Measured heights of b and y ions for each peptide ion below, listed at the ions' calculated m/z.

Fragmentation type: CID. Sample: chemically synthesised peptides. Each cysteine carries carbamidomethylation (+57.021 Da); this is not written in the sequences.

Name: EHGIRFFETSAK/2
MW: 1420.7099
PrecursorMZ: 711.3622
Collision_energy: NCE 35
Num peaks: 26
218.150 2 y2
267.109 3 b2
305.182 3 y3
324.130 1 b3
406.230 16 y4
437.214 1 b4
493.259 2 y8^2+
508.751 2 b8^2+
535.272 5 y5
559.275 4 b9^2+
578.311 9 y10^2+
593.315 14 b5
602.791 7 b10^2+
638.309 17 b11^2+
646.841 100 y11^2+
682.341 7 y6
740.384 2 b6
829.409 5 y7
887.452 12 b7
985.510 3 y8
1016.495 22 b8
1098.594 2 y9
1117.542 4 b9
1155.616 10 y10
1204.575 4 b10
1275.612 15 b11

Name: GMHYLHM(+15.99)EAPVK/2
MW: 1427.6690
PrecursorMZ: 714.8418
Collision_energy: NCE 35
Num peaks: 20
326.128 21 b3
343.234 25 y3
414.271 39 y4
489.191 25 b4
543.314 25 y5
552.281 11 y9^2+
592.255 29 b10^2+
602.276 43 b5
620.811 100 y10^2+
641.789 32 b11^2+
686.331 11 y11^2+
690.349 25 y6
739.334 21 b6
827.408 68 y7
886.370 11 b7
940.492 46 y8
1015.412 39 b8
1086.450 61 b9
1103.555 43 y9
1282.571 14 b11

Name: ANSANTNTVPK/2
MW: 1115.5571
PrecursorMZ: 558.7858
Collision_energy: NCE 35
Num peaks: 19
186.087 10 b2
244.166 100 y2
273.119 5 b3
343.234 8 y3
344.156 7 b4
387.211 3 y7^2+
422.730 1 y8^2+
444.282 16 y4
458.199 8 b5
466.246 8 y9^2+
523.267 12 y10^2+
659.372 15 y6
673.290 5 b7
773.415 33 y7
774.338 16 b8
844.452 15 y8
873.406 65 b9
931.484 36 y9
970.459 4 b10

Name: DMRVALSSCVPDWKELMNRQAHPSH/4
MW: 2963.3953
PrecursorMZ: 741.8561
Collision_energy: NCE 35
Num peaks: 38
340.162 7 y3
387.202 3 b7^2+
430.718 1 b8^2+
502.244 2 b4
539.254 3 y9^2+
545.272 7 y13^3+
573.281 3 b5
595.796 4 y10^2+
615.965 9 y15^3+
648.988 3 y16^3+
660.317 5 y11^2+
686.365 7 b6
702.332 2 y17^3+
711.669 2 b18^3+
724.365 5 y12^2+
731.342 2 y18^3+
760.353 2 y19^3+
773.397 3 b7
817.404 8 y13^2+
830.068 2 b21^3+
832.417 2 y7
854.750 3 y22^3+
860.429 3 b8
874.918 2 y14^2+
875.754 29 b22^3+
887.916 2 b15^2+
906.783 2 y23^3+
908.105 1 b23^3+
923.444 100 y15^2+
937.116 15 b24^3+
944.458 2 b16^2+
972.979 7 y16^2+
1020.460 8 b9
1052.994 3 y17^2+
1096.510 2 y18^2+
1119.529 10 b10
1140.026 1 y19^2+
1331.608 3 b12

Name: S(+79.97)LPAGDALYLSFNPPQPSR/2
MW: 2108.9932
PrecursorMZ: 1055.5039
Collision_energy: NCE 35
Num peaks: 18
359.204 9 y3
584.315 5 y5
621.228 2 b6
681.368 100 y6
795.411 22 y7
915.463 15 y17^2+
942.479 13 y8
1029.511 28 y9
1142.595 16 y10
1305.659 16 y11
1315.597 3 b12
1418.743 4 y12
1429.640 12 b13
1489.780 3 y13
1526.693 1 b14
1661.828 2 y15
1732.865 1 y16
1751.804 4 b16

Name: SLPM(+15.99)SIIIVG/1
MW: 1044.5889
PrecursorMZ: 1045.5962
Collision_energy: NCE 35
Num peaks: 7
445.212 4 b4
514.360 3 y5
645.328 13 b6
758.412 25 b7
845.480 29 y8
871.496 48 b8
970.564 100 b9

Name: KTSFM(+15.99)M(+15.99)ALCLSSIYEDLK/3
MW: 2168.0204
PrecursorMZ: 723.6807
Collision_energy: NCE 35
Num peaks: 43
260.197 4 y2
317.182 1 b3
334.169 2 y5^2+
375.224 5 y3
379.664 3 b6^2+
390.711 2 y6^2+
415.183 3 b7^2+
434.227 3 y7^2+
464.250 3 b4
471.725 7 b8^2+
477.743 4 y8^2+
504.266 17 y4
534.285 7 y9^2+
551.740 21 b9^2+
608.282 59 b10^2+
611.286 7 b5
614.300 17 y10^2+
651.798 29 b11^2+
667.330 82 y5
670.842 13 y11^2+
695.314 100 b12^2+
706.361 64 y12^2+
751.856 24 b13^2+
758.321 5 b6
779.878 5 y13^2+
780.414 32 y6
829.358 13 b7
833.388 25 b14^2+
853.396 7 y14^2+
867.446 46 y7
897.909 12 b15^2+
926.930 5 y15^2+
942.442 14 b8
954.478 52 y8
955.423 34 b16^2+
970.446 11 y16^2+
1011.965 32 b17^2+
1020.970 4 y17^2+
1067.562 15 y9
1102.473 7 b9
1215.557 6 b10
1227.593 15 y10
1302.589 1 b11